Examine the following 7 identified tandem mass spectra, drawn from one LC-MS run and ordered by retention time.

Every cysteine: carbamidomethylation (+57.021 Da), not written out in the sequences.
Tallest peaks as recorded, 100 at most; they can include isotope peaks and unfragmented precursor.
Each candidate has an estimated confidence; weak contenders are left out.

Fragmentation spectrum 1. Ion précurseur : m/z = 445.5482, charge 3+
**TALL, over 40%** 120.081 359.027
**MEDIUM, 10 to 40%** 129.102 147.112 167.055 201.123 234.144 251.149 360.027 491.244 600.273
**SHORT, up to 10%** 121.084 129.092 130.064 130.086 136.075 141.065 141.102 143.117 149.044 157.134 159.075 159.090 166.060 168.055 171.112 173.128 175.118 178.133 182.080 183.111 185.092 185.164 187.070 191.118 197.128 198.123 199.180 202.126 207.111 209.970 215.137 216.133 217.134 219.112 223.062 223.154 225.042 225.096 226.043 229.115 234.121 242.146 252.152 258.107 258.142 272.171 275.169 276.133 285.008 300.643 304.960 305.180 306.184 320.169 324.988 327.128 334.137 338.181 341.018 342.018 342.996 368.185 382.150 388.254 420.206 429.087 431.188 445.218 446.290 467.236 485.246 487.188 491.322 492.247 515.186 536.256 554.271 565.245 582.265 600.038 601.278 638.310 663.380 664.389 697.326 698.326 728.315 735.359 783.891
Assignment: LHSFDPFADASK 99%
Explained peaks:
| m/z | ion |
|---|---|
| 120.081 | immonium F |
| 121.084 | immonium F isotope |
| 129.102 | y1-H2O+ |
| 130.086 | y1-NH3+ |
| 141.065 | internal AS-H2O |
| 147.112 | y1+ |
| 159.075 | internal AS |
| 187.070 | internal AD |
| 191.118 | internal FA-CO |
| 216.133 | y2-H2O+ |
| 219.112 | internal FA |
| 223.154 | a2+ |
| 225.096 | internal HS |
| 234.121 | b4-H2O++ |
| 234.144 | y2+ |
| 251.149 | b2+ |
| 252.152 | b2+ isotope |
| 258.107 | internal ADA |
| 300.643 | b5++ |
| 305.180 | y3+ |
| 306.184 | y3+ isotope |
| 320.169 | b3-H2O+ |
| 334.137 | internal FAD |
| 338.181 | b3+ |
| 368.185 | y7++ |
| 420.206 | y4+ |
| 431.188 | internal DPFA |
| 467.236 | b4-H2O+ |
| 485.246 | b4+ |
| 487.188 | internal HSFD |
| 491.244 | y5+ |
| 492.247 | y5+ isotope |
| 582.265 | b5-H2O+ |
| 600.273 | b5+ |
| 601.278 | b5+ isotope |
| 638.310 | y6+ |
| 697.326 | b6+ |
| 698.326 | b6+ isotope |
| 735.359 | y7+ |

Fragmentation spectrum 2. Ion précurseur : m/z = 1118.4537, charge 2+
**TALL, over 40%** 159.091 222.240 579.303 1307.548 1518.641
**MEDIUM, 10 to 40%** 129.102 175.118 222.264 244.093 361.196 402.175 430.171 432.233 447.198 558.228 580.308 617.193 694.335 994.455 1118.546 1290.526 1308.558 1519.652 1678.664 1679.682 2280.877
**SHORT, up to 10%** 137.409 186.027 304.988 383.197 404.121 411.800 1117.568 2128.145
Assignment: AGDWQCPNPGCGNQN[Deamidated]FAWR 95%
Explained peaks:
| m/z | ion |
|---|---|
| 159.091 | immonium W |
| 175.118 | y1+ |
| 244.093 | b3+ |
| 361.196 | y2+ |
| 402.175 | a4+ |
| 430.171 | b4+ |
| 432.233 | y3+ |
| 558.228 | b5+ |
| 579.303 | y4+ |
| 580.308 | y4+ isotope |
| 694.335 | y5+ |
| 1290.526 | y11-NH3+ |
| 1307.548 | y11+ |
| 1308.558 | y11+ isotope |
| 1518.641 | y13+ |
| 1519.652 | y13+ isotope |
| 1678.664 | y14+ |

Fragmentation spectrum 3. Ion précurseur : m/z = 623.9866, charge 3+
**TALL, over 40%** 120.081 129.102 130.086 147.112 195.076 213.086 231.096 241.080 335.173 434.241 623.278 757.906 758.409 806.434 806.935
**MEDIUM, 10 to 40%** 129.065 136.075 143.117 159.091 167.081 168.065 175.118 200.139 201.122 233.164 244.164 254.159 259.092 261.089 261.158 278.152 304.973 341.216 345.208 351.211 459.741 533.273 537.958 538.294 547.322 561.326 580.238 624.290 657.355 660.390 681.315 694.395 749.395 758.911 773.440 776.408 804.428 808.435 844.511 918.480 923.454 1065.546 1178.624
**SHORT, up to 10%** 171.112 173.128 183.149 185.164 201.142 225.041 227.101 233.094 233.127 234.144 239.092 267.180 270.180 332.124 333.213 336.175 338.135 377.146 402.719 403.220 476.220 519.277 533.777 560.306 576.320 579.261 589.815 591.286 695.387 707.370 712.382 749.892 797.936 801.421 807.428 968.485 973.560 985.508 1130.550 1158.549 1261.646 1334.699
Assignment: EEPPRPLQN[Deamidated]NFIVGMK 95%
Explained peaks:
| m/z | ion |
|---|---|
| 120.081 | immonium F |
| 129.102 | y1-H2O+ |
| 130.086 | y1-NH3+ |
| 147.112 | y1+ |
| 227.101 | internal EP |
| 231.096 | a2+ |
| 233.164 | internal FI-CO |
| 241.080 | b2-H2O+ |
| 254.159 | internal PR |
| 259.092 | b2+ |
| 261.158 | internal FI |
| 270.180 | internal IVG |
| 278.152 | y2+ |
| 335.173 | y3+ |
| 336.175 | y3+ isotope |
| 338.135 | b3-H2O+ |
| 351.211 | internal PPR |
| 377.146 | internal N[Deamidated]NF |
| 434.241 | y4+ |
| 537.958 | y14+++ |
| 538.294 | y14+++ isotope |
| 547.322 | y5+ |
| 591.286 | b5-H2O+ |
| 694.395 | y6+ |
| 749.395 | y13-NH3++ |
| 749.892 | y13-NH3++ isotope |
| 757.906 | y13++ |
| 758.409 | y13++ isotope |
| 758.911 | y13++ 2nd isotope |
| 801.421 | b7-H2O+ |
| 806.434 | y14++ |
| 806.935 | y14++ isotope |
| 808.435 | y7+ |
| 923.454 | y8+ |
| 1158.549 | b10-H2O+ |
| 1261.646 | y11+ |

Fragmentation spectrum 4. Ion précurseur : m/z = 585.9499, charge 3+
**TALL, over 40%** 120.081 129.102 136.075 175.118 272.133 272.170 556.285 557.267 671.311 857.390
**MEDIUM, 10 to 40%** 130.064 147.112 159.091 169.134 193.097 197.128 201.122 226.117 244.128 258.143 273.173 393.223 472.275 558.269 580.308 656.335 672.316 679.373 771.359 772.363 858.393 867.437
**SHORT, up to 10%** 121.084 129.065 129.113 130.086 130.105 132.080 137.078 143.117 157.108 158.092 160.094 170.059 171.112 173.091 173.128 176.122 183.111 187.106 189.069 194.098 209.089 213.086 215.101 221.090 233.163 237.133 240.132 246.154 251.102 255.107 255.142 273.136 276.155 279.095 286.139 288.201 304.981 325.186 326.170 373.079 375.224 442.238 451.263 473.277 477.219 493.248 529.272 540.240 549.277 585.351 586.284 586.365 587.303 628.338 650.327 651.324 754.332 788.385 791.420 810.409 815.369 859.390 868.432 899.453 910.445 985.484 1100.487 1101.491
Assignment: RN[Deamidated]GIDVDKWDYFAR 90%
Explained peaks:
| m/z | ion |
|---|---|
| 120.081 | immonium F |
| 121.084 | immonium F isotope |
| 129.113 | a1+ |
| 136.075 | immonium Y |
| 137.078 | immonium Y isotope |
| 143.117 | internal GI-CO |
| 157.108 | y1-H2O+ |
| 158.092 | y1-NH3+ |
| 159.091 | immonium W |
| 160.094 | immonium W isotope |
| 171.112 | internal GI |
| 175.118 | y1+ |
| 176.122 | y1+ isotope |
| 187.106 | internal DV-CO |
| 215.101 | internal DV |
| 244.128 | internal DK |
| 246.154 | y2+ |
| 251.102 | internal DY-CO |
| 255.107 | b2-NH3+ |
| 272.133 | b2+ |
| 273.136 | b2+ isotope |
| 279.095 | internal DY |
| 286.139 | internal N[Deamidated]GI |
| 393.223 | y3+ |
| 442.238 | b4+ |
| 493.248 | y7++ |
| 529.272 | a5+ |
| 540.240 | b5-NH3+ |
| 556.285 | y4+ |
| 557.267 | b5+ |
| 558.269 | b5+ isotope |
| 628.338 | a6+ |
| 656.335 | b6+ |
| 671.311 | y5+ |
| 672.316 | y5+ isotope |
| 754.332 | b7-NH3+ |
| 771.359 | b7+ |
| 772.363 | b7+ isotope |
| 857.390 | y6+ |
| 858.393 | y6+ isotope |
| 859.390 | y6+ 2nd isotope |
| 899.453 | b8+ |
| 985.484 | y7+ |

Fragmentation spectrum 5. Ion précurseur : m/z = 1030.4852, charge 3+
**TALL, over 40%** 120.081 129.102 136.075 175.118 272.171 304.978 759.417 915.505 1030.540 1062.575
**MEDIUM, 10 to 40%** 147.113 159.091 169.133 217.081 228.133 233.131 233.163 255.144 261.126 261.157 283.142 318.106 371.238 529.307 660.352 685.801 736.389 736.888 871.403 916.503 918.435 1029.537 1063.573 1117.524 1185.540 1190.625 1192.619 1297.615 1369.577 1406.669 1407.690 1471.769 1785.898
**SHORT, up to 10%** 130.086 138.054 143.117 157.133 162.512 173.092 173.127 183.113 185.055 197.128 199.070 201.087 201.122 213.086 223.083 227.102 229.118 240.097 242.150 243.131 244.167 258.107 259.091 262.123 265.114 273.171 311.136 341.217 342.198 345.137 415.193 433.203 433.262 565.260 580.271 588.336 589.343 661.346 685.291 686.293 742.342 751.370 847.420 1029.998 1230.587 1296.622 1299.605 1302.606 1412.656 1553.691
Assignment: M[Oxidation]LSELKEEYDDLAESEQFGVVMGTVPR picked at isotope +1 99%
Explained peaks:
| m/z | ion |
|---|---|
| 120.081 | immonium F |
| 136.075 | immonium Y |
| 173.092 | internal AE-CO |
| 173.127 | internal LS-CO |
| 175.118 | y1+ |
| 183.113 | internal LS-H2O |
| 197.128 | b2-CH4SO+ |
| 199.070 | internal SE-H2O |
| 201.087 | internal AE |
| 201.122 | internal LS |
| 217.081 | internal SE |
| 228.133 | y4-NH3++ |
| 229.118 | internal DL |
| 233.131 | a2+ |
| 240.097 | internal EQ-H2O |
| 243.131 | internal EL |
| 255.144 | y2-NH3+ |
| 258.107 | internal EQ |
| 259.091 | internal EE |
| 261.126 | b2+ |
| 272.171 | y2+ |
| 273.171 | y2+ isotope |
| 345.137 | internal SEQ |
| 371.238 | y3+ |
| 529.307 | y5+ |
| 660.352 | y6+ |
| 685.291 | b11++ |
| 759.417 | y7+ |
| 847.420 | b7+ |
| 915.505 | y9+ |
| 916.503 | y9+ isotope |
| 1062.575 | y10+ |
| 1063.573 | y10+ isotope |
| 1190.625 | y11+ |
| 1297.615 | y23-H2O++ |
| 1369.577 | b11+ |
| 1553.691 | b13+ |

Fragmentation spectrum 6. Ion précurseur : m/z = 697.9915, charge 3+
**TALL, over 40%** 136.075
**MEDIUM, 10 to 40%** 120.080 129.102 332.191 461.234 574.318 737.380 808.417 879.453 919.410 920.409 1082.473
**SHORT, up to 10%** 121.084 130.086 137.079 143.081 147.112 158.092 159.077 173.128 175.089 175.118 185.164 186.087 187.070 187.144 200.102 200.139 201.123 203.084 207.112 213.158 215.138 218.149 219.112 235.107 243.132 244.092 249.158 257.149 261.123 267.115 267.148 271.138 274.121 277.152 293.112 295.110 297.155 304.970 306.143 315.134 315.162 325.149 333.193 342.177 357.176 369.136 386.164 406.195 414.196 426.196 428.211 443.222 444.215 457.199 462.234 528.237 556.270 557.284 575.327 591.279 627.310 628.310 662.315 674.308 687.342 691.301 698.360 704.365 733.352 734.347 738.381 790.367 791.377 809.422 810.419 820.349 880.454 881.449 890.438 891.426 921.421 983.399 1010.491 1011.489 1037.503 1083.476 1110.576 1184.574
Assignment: VN[Deamidated]AQAAAYEYMAAYIENAK 95%
Explained peaks:
| m/z | ion |
|---|---|
| 129.102 | y1-H2O+ |
| 130.086 | y1-NH3+ |
| 136.075 | immonium Y |
| 137.079 | immonium Y isotope |
| 143.081 | internal AA |
| 147.112 | y1+ |
| 158.092 | internal NA-CO |
| 159.077 | internal N[Deamidated]A-CO |
| 175.089 | internal MA-CO |
| 186.087 | internal NA |
| 187.070 | internal N[Deamidated]A |
| 200.102 | internal AQ |
| 200.139 | y2-H2O+ |
| 201.123 | y2-NH3+ |
| 203.084 | internal MA |
| 207.112 | internal AY-CO |
| 215.138 | internal IE-CO |
| 218.149 | y2+ |
| 235.107 | internal AY |
| 243.132 | internal IE |
| 244.092 | internal EN |
| 249.158 | internal YI-CO |
| 267.115 | internal YM-CO |
| 271.138 | internal AQA |
| 274.121 | internal MAA |
| 277.152 | internal YI |
| 293.112 | internal YE |
| 295.110 | internal YM |
| 306.143 | internal AAY |
| 315.162 | y3-NH3+ |
| 332.191 | y3+ |
| 333.193 | y3+ isotope |
| 342.177 | internal AQAA |
| 357.176 | internal IEN |
| 386.164 | internal N[Deamidated]AQA |
| 406.195 | internal YIE |
| 414.196 | b4+ |
| 428.211 | internal IENA |
| 443.222 | y4-H2O+ |
| 461.234 | y4+ |
| 462.234 | y4+ isotope |
| 556.270 | b6+ |
| 574.318 | y5+ |
| 575.327 | y5+ isotope |
| 627.310 | b7+ |
| 628.310 | b7+ isotope |
| 737.380 | y6+ |
| 738.381 | y6+ isotope |
| 790.367 | b8+ |
| 791.377 | b8+ isotope |
| 808.417 | y7+ |
| 809.422 | y7+ isotope |
| 810.419 | y7+ 2nd isotope |
| 879.453 | y8+ |
| 880.454 | y8+ isotope |
| 919.410 | b9+ |
| 920.409 | b9+ isotope |
| 1010.491 | y9+ |
| 1011.489 | y9+ isotope |
| 1082.473 | b10+ |
| 1083.476 | b10+ isotope |

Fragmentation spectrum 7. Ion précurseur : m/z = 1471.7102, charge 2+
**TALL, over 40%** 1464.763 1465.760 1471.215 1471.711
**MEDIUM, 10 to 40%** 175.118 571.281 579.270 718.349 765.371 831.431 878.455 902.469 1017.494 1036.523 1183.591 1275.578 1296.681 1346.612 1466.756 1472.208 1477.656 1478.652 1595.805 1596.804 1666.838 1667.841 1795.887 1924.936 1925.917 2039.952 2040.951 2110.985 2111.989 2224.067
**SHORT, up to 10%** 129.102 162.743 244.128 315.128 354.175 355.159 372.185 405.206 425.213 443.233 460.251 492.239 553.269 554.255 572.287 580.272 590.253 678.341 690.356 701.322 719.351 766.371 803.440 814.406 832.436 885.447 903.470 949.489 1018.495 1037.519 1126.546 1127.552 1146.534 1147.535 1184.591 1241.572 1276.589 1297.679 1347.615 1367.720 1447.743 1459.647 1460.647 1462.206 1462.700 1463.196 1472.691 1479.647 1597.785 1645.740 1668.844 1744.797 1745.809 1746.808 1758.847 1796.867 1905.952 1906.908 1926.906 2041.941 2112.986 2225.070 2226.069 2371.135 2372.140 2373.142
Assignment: KDQAQFLADEEAMPALFSALSVSSTER picked at isotope +1 99%
Explained peaks:
| m/z | ion |
|---|---|
| 175.118 | y1+ |
| 244.128 | b2+ |
| 315.128 | internal DQA |
| 354.175 | b3-H2O+ |
| 355.159 | b3-NH3+ |
| 372.185 | b3+ |
| 405.206 | y3+ |
| 425.213 | b4-H2O+ |
| 460.251 | internal AQFL |
| 492.239 | y4+ |
| 553.269 | b5-H2O+ |
| 554.255 | b5-NH3+ |
| 571.281 | b5+ |
| 572.287 | b5+ isotope |
| 579.270 | y5+ |
| 580.272 | y5+ isotope |
| 678.341 | y6+ |
| 690.356 | a6+ |
| 701.322 | b6-NH3+ |
| 718.349 | b6+ |
| 719.351 | b6+ isotope |
| 765.371 | y7+ |
| 766.371 | y7+ isotope |
| 803.440 | a7+ |
| 814.406 | b7-NH3+ |
| 831.431 | b7+ |
| 832.436 | b7+ isotope |
| 878.455 | y8+ |
| 885.447 | b8-NH3+ |
| 902.469 | b8+ |
| 903.470 | b8+ isotope |
| 949.489 | y9+ |
| 1017.494 | b9+ |
| 1018.495 | b9+ isotope |
| 1036.523 | y10+ |
| 1037.519 | y10+ isotope |
| 1146.534 | b10+ |
| 1147.535 | b10+ isotope |
| 1183.591 | y11+ |
| 1184.591 | y11+ isotope |
| 1275.578 | b11+ |
| 1276.589 | b11+ isotope |
| 1296.681 | y12+ |
| 1297.679 | y12+ isotope |
| 1346.612 | b12+ |
| 1347.615 | b12+ isotope |
| 1367.720 | y13+ |
| 1447.743 | y14-NH3+ |
| 1459.647 | b13-H2O+ |
| 1460.647 | b13-H2O+ isotope |
| 1462.206 | parent-H2O++ |
| 1462.700 | parent-H2O++ isotope |
| 1463.196 | parent-H2O++ 2nd isotope |
| 1464.763 | y14+ |
| 1465.760 | y14+ isotope |
| 1466.756 | y14+ 2nd isotope |
| 1471.215 | parent++ |
| 1471.711 | parent++ isotope |
| 1472.208 | parent++ 2nd isotope |
| 1477.656 | b13+ |
| 1478.652 | b13+ isotope |
| 1479.647 | b13+ 2nd isotope |
| 1595.805 | y15+ |
| 1596.804 | y15+ isotope |
| 1645.740 | b15+ |
| 1666.838 | y16+ |
| 1667.841 | y16+ isotope |
| 1668.844 | y16+ 2nd isotope |
| 1795.887 | y17+ |
| 1906.908 | y18-H2O+ |
| 1924.936 | y18+ |
| 2039.952 | y19+ |
| 2040.951 | y19+ isotope |
| 2041.941 | y19+ 2nd isotope |
| 2110.985 | y20+ |
| 2111.989 | y20+ isotope |
| 2112.986 | y20+ 2nd isotope |
| 2224.067 | y21+ |
| 2225.070 | y21+ isotope |
| 2226.069 | y21+ 2nd isotope |
| 2371.135 | y22+ |
| 2372.140 | y22+ isotope |
| 2373.142 | y22+ 2nd isotope |

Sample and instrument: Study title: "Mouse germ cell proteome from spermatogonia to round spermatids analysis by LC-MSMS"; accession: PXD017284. Source species: Mus musculus. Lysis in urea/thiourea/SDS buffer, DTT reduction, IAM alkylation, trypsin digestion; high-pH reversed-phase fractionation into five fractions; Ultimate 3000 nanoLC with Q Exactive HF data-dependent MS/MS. Conditions of this sample: material: male germ cells; fraction: fraction 2. Peptides were produced with trypsin as the protease. The mass spectrometer used was Q Exactive HF, with HCD as the fragmentation method.